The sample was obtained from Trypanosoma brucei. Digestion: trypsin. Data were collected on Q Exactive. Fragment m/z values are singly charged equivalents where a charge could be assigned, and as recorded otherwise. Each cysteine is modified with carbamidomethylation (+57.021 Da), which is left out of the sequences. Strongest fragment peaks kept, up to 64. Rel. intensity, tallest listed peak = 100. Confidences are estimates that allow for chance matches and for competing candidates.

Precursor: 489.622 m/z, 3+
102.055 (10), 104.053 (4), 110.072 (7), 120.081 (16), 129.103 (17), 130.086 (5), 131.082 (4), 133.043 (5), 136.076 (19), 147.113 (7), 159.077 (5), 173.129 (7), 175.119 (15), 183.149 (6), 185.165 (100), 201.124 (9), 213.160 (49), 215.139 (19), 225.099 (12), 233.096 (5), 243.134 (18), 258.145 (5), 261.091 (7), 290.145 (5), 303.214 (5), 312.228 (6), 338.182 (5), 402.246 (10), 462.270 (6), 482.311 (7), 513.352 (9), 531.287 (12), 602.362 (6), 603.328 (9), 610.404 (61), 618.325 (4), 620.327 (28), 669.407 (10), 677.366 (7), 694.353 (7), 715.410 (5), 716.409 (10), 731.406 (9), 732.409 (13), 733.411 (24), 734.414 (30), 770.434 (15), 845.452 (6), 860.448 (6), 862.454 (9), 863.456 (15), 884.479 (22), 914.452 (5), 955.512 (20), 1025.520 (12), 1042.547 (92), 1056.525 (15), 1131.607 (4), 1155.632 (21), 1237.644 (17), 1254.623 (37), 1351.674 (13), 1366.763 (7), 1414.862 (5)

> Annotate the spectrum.
y(1)+ 147.11
y(2)+ 303.21
y(4)+ 513.35
y(5)+ 610.40
y(6)+ 770.43
y(7)+ 884.48
y(8)+ 955.51
y(9)+ 1042.55
y(10)+ 1155.63
b(2)+ 213.16
b(3)+ 312.23
y(1)-H2O+ 129.10
y(1)-NH3+ 130.09
y(9)-NH3+ 1025.52
a(2)+ 185.17
internal SA-CO 131.08
internal SA 159.08
internal IS-CO 173.13
internal IS 201.12
immonium C(cam) 133.04

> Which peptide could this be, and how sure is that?
LVVISANCPPIRK
Reliability: very high, 99%

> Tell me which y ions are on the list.
y1, y2, y4, y5, y6, y7, y8, y9 and y10.